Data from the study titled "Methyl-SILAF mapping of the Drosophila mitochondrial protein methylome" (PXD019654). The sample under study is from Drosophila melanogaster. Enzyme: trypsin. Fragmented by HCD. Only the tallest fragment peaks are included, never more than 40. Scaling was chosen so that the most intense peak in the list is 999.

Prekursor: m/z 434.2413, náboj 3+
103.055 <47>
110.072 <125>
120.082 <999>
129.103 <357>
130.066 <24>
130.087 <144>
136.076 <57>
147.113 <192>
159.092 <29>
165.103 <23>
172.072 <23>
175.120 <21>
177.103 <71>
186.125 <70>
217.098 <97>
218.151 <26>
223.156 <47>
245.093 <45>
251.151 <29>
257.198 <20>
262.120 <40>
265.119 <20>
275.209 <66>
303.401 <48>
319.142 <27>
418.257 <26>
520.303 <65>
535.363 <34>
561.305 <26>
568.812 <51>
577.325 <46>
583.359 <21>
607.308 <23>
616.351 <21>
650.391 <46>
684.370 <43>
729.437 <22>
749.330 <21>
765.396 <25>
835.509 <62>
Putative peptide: FNGFGKDFIKK (secure)
Formula: C63H93N15O15
Monoisotopic mass: 1299.6976 Da
Matched intensity: 73%
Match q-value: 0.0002
Observed mass: 1299.702 Da
Ion assignments:
147.11: y1
275.21: y2
535.36: y4
650.39: y5
835.51: y7
418.26: y7++
520.30: y9++
577.33: y10++
262.12: b2
319.14: b3
129.10: y1-H2O
130.09: y1-NH3
257.20: y2-H2O
568.81: y10-NH3++
245.09: b2-NH3
749.33: b7-NH3
172.07: int(NG)
186.13: int(GK)
120.08: immonium F